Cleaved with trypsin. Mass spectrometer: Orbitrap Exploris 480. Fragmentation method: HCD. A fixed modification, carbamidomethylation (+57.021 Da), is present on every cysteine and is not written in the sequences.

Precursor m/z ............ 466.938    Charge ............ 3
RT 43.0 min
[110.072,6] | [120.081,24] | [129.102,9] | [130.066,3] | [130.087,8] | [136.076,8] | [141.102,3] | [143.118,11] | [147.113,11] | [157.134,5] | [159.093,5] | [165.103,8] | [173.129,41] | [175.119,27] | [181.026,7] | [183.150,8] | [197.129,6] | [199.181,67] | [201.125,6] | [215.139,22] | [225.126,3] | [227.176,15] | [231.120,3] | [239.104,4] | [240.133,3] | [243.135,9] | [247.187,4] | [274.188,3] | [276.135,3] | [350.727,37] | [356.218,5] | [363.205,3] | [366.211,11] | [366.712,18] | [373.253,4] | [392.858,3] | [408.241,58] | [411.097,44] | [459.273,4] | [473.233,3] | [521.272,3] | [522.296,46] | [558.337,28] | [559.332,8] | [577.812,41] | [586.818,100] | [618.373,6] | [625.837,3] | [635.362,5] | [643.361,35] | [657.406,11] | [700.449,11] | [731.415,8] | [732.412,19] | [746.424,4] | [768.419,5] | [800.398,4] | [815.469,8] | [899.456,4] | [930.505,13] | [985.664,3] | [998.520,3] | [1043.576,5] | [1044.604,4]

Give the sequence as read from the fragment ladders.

From precursor m/z 466.938 and charge 3+, the neutral mass comes to 1397.792 Da.

Beginning at water plus a proton (19.018), read the y ions from the C-terminus:
y1 175.119: +156.101 = R
y2 274.188: +99.069 = V
y3 373.253: +99.065 = V
y5 558.337: +185.084 = a mass that would fit A + N, or G + Q
y6 700.449: +142.112 = K(+14.02)
y7 815.469: +115.020 = D
y8 930.505: +115.036 = D
y9 1043.576: +113.071 = L/I
End of the y ladder to MH+: 355.22 = an unread stretch

b ladder, read from the N-terminal end, beginning with a proton (1.007):
b2 227.176: +226.169 = maybe L/I + L/I
b3 356.218: +129.042 = E

From these steps alone: [226.169 Da]ELDDK[+14.0157][185.084 Da]VVR. I and L are not distinguished.

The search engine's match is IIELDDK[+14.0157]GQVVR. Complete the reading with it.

II accounts for the 226.169 gap (calc. 226.168).
GQ accounts for the 185.084 gap (calc. 185.080).
The whole peptide comes to 1397.788 Da, against 1397.792 measured.

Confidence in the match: very likely
Peak identities:
ion	m/z
y(1)	175.119
y(2)	274.188
y(3)	373.253
y(5)	558.337
y(6)	700.449
y(6)(2+)	350.727
y(7)	815.469
y(7)(2+)	408.241
y(8)	930.505
y(9)	1043.576
y(9)(2+)	522.296
y(10)(2+)	586.818
y(11)(2+)	643.361
b(2)	227.176
b(3)	356.218
y(10)-18(2+)	577.812
a(2)	199.181
internal IE-28	215.139
internal IE-18	225.126
internal IE	243.135